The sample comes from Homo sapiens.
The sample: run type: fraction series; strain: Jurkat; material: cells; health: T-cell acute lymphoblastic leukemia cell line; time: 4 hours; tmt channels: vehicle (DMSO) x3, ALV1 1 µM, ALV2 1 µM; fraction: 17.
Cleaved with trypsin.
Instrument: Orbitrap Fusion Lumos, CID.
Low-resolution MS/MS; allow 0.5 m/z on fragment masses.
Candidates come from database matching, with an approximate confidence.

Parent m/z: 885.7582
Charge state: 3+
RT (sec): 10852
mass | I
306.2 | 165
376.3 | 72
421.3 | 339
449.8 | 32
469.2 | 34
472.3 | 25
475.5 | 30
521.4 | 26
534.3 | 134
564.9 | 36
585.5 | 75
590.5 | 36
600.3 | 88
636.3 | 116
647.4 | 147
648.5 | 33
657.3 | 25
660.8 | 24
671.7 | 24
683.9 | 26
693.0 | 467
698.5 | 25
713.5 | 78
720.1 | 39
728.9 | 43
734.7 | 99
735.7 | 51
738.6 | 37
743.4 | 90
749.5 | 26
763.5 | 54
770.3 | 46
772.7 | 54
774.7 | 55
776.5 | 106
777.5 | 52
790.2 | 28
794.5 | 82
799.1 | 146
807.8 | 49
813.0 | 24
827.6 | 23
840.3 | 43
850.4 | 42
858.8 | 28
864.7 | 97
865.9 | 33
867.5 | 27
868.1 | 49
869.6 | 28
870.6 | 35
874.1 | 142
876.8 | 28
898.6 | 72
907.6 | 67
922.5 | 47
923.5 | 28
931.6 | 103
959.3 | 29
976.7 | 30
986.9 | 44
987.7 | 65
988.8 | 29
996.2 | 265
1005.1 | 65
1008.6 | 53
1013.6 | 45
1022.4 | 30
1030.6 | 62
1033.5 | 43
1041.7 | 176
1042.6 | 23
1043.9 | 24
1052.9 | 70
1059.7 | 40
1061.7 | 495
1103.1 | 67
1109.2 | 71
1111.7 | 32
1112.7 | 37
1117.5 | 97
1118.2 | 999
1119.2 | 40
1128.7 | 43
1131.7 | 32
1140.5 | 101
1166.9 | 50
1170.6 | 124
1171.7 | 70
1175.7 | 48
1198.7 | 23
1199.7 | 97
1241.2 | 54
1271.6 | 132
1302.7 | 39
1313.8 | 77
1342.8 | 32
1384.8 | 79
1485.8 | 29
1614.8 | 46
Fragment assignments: y2 = 306.2; y3 = 421.3; b2 = 472.3; y4 = 534.3; b3 = 585.5; b9^2 = 600.3; y10^2 = 636.3; y5 = 647.4; b11^2 = 693.0; b4 = 713.5; b12-18^2 = 734.7; b12^2 = 743.4; y6-18 = 776.5; y6 = 794.5; b13-18^2 = 799.1; b5 = 827.6; b6 = 898.6; b15^2 = 931.6; b16-18^2 = 996.2; b16^2 = 1005.1; b7 = 1013.6; y8 = 1041.7; y8 13C = 1042.6; b17^2 = 1061.7; b8-17 = 1111.7; b18^2 = 1118.2; b8 = 1128.7; y20-17^2 or y20-18^2 = 1140.5; y9 = 1170.6; b19^2 = 1175.7; b9 = 1199.7; b20^2 = 1241.2; y10 = 1271.6; b10 = 1313.8; y11 = 1342.8; b11 = 1384.8; b12 = 1485.8; b13 = 1614.8
Candidate: [TMT6plex]-ELLQNADDANATEC[Carbamidomethyl]SFLIDMR
Estimated confidence: firm, 99%
Mass error: +0.3 ppm | Share of listed intensity explained: 66% | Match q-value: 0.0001 | Protein: Sacsin (SACS, Q9NZJ4) | Position in protein: 1480-1500 | Protein's organism: Homo sapiens | Observed mass: 2654.253 Da | Order not fixed by the main ion series: E1-L2, C14-S15